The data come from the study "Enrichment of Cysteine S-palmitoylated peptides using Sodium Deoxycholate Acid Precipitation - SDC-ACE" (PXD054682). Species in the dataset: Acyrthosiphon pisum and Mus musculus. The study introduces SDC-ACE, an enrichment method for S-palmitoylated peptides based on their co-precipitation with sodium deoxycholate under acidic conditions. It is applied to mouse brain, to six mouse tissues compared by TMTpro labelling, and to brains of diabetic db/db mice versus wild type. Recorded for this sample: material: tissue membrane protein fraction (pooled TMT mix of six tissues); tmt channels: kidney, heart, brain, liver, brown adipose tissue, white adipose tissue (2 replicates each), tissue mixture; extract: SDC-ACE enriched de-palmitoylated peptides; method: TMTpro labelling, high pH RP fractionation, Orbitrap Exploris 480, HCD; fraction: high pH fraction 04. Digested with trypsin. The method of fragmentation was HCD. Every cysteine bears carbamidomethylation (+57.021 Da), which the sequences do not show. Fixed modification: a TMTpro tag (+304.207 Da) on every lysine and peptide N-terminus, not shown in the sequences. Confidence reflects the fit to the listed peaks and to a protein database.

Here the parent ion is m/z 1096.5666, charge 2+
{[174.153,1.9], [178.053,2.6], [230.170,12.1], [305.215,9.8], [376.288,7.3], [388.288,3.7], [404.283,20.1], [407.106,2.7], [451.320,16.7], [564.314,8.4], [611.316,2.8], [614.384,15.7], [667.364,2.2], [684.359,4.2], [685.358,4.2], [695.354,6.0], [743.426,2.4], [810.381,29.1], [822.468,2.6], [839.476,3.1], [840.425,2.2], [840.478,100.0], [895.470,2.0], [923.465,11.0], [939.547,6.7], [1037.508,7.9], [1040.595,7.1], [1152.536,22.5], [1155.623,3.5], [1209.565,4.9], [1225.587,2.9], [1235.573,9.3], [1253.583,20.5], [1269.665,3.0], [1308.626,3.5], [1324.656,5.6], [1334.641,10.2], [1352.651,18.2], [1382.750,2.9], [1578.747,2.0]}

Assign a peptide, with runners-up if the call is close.
VCMDLNDTVPEYK
Estimated confidence: 99%

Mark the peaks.
305.215  whole tag
376.288  a1
404.283  b1
407.106  int. CMD
451.320  y1
564.314  b2
614.384  y2
667.364  a3
695.354  b3
743.426  y3
810.381  b4
822.468  y4-H2O
840.478  y4
895.470  a5
923.465  b5
939.547  y5
1037.508  b6
1040.595  y6
1152.536  b7
1155.623  y7
1225.587  a8
1235.573  b8-H2O
1253.583  b8
1269.665  y8
1324.656  a9
1334.641  b9-H2O
1352.651  b9
1382.750  y9
1578.747  b11

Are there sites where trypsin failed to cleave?
Missed cleavages: none.